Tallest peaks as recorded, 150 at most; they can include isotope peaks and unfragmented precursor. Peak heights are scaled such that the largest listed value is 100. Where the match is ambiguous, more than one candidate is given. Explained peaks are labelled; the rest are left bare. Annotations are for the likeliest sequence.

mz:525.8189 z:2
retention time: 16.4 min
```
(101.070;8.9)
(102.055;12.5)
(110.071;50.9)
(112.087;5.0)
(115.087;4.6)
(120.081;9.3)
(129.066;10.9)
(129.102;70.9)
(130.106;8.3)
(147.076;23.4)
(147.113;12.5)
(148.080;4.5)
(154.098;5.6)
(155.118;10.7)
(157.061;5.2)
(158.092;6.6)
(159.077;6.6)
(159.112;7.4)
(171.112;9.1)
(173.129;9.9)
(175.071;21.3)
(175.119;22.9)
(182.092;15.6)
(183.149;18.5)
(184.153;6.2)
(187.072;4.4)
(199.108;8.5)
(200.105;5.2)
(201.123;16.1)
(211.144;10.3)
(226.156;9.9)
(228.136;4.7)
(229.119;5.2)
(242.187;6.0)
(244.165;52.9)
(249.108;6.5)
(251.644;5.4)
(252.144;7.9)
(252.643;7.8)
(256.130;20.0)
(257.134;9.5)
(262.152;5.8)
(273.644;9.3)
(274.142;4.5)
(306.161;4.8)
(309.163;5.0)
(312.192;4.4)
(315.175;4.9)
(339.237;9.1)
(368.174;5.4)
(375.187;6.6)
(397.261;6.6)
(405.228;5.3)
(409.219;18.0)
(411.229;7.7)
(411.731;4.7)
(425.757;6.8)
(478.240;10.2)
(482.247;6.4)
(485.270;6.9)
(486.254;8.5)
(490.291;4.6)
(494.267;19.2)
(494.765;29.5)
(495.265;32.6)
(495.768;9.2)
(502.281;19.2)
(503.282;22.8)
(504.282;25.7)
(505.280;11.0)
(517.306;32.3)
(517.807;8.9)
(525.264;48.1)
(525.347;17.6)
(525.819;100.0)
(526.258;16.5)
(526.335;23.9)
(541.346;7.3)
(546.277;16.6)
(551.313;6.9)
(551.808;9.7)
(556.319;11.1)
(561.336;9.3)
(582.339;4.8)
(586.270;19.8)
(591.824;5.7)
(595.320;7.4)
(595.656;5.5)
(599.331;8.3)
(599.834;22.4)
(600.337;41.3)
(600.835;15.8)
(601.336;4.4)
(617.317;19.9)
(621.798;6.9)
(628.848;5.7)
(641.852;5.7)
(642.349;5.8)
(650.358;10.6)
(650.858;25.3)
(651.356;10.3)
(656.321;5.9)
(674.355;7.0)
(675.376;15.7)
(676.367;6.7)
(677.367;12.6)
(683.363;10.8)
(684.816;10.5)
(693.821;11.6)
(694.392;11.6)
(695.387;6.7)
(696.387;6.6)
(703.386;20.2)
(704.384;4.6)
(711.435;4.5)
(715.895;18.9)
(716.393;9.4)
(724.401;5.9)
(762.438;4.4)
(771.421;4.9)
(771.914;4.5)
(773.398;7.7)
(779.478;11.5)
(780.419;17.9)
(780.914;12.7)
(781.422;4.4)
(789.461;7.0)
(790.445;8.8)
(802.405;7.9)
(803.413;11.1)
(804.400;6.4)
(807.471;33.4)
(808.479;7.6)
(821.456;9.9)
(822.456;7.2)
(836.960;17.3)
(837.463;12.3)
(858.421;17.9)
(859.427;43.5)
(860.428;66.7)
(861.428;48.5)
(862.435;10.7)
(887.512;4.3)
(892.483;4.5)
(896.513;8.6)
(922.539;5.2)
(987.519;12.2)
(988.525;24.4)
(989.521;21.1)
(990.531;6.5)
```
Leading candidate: no peptide assigned

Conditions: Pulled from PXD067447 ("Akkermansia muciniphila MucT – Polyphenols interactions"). Sample species: Akkermansia muciniphila ATCC BAA-835. Experimental condition: strain: MucT (ATCC BAA-835); material: cells; medium: basal medium; treatment: vehicle control; time: 21 h. The protease here was trypsin. How were the spectra acquired? On Orbitrap Exploris 480, using HCD.